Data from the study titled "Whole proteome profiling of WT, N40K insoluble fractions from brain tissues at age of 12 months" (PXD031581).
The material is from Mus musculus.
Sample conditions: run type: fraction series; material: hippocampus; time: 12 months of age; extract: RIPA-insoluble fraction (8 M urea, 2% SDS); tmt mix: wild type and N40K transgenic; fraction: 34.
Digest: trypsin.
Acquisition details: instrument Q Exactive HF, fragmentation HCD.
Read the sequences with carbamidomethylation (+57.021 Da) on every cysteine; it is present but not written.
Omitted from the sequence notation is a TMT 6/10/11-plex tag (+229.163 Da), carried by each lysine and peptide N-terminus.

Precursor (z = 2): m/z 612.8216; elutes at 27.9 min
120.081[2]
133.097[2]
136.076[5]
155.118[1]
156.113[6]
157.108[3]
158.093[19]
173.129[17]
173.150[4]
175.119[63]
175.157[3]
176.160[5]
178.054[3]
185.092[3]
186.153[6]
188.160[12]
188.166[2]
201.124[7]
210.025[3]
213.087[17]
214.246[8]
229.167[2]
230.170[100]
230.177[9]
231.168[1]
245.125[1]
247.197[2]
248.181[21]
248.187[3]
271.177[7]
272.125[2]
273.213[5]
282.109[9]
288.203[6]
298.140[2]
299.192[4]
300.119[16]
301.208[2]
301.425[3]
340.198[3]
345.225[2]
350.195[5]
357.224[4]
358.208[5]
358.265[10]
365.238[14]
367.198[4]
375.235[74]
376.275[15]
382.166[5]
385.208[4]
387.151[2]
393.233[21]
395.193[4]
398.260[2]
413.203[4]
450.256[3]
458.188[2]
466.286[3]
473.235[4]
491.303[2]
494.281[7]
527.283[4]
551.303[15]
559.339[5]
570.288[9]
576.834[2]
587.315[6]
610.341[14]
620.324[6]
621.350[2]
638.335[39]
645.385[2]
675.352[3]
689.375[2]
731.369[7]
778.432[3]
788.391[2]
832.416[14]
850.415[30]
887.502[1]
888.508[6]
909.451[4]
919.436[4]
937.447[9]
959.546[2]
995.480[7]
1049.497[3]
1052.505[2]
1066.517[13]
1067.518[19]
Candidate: YTGSPDSLR (90%)
Mods: only the fixed ones | Mass error: -5.1 ppm | Intensity explained: 69% | Measured neutral mass: 1223.629 Da | Order not fixed by the main ion series: P5-D6
Peak assignments: 136.076 = immonium Y; 157.108 = y1-H2O; 158.093 = y1-NH3; 173.129 = int(SL-CO); 175.119 = y1; 185.092 = int(SP); 201.124 = int(SL); 213.087 = int(PD); 230.170 = cleaved tag; 271.177 = y2-NH3; 282.109 = int(SPD-H2O); 288.203 = y2; 300.119 = int(SPD); 357.224 = y3-H2O; 358.208 = y3-NH3; 365.238 = a1; 375.235 = y3; 387.151 = int(SPDS); 393.233 = b1; 413.203 = int(PDSL); 466.286 = a2; 473.235 = y4-NH3; 494.281 = b2; 551.303 = b3; 570.288 = y5-NH3; 587.315 = y5; 610.341 = a4; 620.324 = b4-H2O; 638.335 = b4; 731.369 = y7; 832.416 = y8; 850.415 = b6; 909.451 = a7; 919.436 = b7-H2O; 937.447 = b7